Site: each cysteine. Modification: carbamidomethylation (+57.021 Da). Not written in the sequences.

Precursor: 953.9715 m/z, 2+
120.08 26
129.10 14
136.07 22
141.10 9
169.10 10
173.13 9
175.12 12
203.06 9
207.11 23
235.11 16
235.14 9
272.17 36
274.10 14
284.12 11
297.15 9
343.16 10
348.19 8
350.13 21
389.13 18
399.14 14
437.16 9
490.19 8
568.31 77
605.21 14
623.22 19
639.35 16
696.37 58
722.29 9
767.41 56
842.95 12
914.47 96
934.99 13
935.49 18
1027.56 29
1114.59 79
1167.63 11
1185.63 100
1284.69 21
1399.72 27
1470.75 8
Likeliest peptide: SFDSADVASLFAGAPAQPR
Probability: 0.99
Modified residues: none; Backbone bonds with an ion: 15 of 18
Assignments:
| m/z | ion |
|---|---|
| 175.12 | y1 |
| 272.17 | y2 |
| 568.31 | y5 |
| 639.35 | y6 |
| 696.37 | y7 |
| 767.41 | y8 |
| 914.47 | y9 |
| 1027.56 | y10 |
| 1114.59 | y11 |
| 1185.63 | y12 |
| 1284.69 | y13 |
| 1399.72 | y14 |
| 1470.75 | y15 |
| 235.11 | b2 |
| 350.13 | b3 |
| 437.16 | b4 |
| 623.22 | b6 |
| 722.29 | b7 |
| 1167.63 | y12-H2O |
| 490.19 | b5-H2O |
| 605.21 | b6-H2O |
| 207.11 | a2 |
| 141.10 | AP-CO internal |
| 169.10 | AP internal |
| 203.06 | DS internal |
| 274.10 | DSA internal |
| 297.15 | PAQ internal |
| 348.19 | SLF internal |
| 389.13 | DSAD internal |
| 120.08 | immonium F |

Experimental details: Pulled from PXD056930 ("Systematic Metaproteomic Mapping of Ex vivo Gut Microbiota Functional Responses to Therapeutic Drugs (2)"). The study tests how 312 therapeutic compounds affect the metaproteomes of six ex vivo cultured human gut microbiota, looking at functional redundancy and antimicrobial resistance proteins. This deposit holds two label-free runs from the drug-screen plates. Sample conditions: organism: human gut metagenome; material: feces (ex vivo cultured gut microbiota). Digestion was done with trypsin. MS/MS on Orbitrap Exploris 480, fragmentation by HCD.